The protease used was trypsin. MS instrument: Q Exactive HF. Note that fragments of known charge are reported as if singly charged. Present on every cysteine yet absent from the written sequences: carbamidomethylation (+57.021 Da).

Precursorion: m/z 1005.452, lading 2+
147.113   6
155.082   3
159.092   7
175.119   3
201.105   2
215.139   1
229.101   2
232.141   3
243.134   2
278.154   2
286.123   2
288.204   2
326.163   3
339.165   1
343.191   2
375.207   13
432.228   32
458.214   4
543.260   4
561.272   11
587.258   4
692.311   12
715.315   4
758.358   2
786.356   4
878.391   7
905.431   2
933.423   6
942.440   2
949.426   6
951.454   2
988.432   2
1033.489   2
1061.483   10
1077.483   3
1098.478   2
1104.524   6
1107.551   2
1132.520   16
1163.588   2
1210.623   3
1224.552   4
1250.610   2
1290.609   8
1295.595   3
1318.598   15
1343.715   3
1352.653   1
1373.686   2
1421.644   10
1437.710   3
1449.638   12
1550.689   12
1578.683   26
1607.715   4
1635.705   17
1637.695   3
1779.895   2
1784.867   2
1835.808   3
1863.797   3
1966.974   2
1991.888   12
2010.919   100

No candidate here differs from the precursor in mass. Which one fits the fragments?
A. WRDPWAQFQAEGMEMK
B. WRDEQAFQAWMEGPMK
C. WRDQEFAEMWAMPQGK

B - WRDEQAFQAWMEGPMK. Totals of matched b and y ions: 5 for A, 24 for B and 8 for C.

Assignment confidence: 0.99
Annotated peaks: 147.113 is y1 | 155.082 is GP internal | 159.092 is imm W | 201.105 is PM-28 internal | 229.101 is PM internal | 278.154 is y2 | 286.123 is GPM internal | 326.163 is b2-17 | 343.191 is b2 | 375.207 is y3 | 432.228 is y4 | 458.214 is b3 | 543.260 is y5-18 | 561.272 is y5 | 587.258 is b4 | 692.311 is y6 | 715.315 is b5 | 758.358 is a6 | 786.356 is b6 | 878.391 is y7 | 905.431 is a7 | 933.423 is b7 | 949.426 is y8 | 1033.489 is a8 | 1061.483 is b8 | 1077.483 is y9 | 1104.524 is a9 | 1132.520 is b9 | 1224.552 is y10 | 1290.609 is a10 | 1295.595 is y11 | 1318.598 is b10 | 1421.644 is a11 | 1449.638 is b11 | 1550.689 is a12 | 1578.683 is b12 | 1607.715 is a13 | 1635.705 is b13 | 1835.808 is a15 | 1863.797 is b15